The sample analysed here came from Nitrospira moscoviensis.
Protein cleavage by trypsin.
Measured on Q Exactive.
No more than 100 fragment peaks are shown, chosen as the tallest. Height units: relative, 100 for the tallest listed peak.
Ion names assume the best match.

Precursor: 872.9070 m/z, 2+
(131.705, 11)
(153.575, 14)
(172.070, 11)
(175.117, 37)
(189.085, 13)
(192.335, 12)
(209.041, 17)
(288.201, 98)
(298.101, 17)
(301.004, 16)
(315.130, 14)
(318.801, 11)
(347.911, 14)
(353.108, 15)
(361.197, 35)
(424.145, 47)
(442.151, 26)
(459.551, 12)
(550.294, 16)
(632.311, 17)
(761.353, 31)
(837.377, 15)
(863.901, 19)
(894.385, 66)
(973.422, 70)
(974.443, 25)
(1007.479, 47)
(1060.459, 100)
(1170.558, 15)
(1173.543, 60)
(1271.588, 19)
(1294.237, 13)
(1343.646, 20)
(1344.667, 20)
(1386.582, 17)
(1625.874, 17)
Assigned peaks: 175.12: y1 | 361.20: y2 | 632.31: y5 | 761.35: y6 | 973.42: y8 | 1060.46: y9 | 1173.54: y10 | 1343.65: y12 | 315.13: b3 | 298.10: b3-NH3 | 442.15: b5-NH3 | 863.90: precursor-H2O²⁺
Top candidate: QGESGLLSPDEAAEWR - 99%
Modifications: none
Error: -4.0 ppm
Matched intensity: 44%
Cleavages seen: 9 of 15
From protein: DUF3592 domain-containing protein (NITMOv2_1064, A0A0K2G981)
Protein positions: 202-217
Organism: Nitrospira moscoviensis
Measured neutral mass: 1743.799 Da
Order not fixed by the main ion series: Q1-E3, G5-L6, P9-D10, A12-E14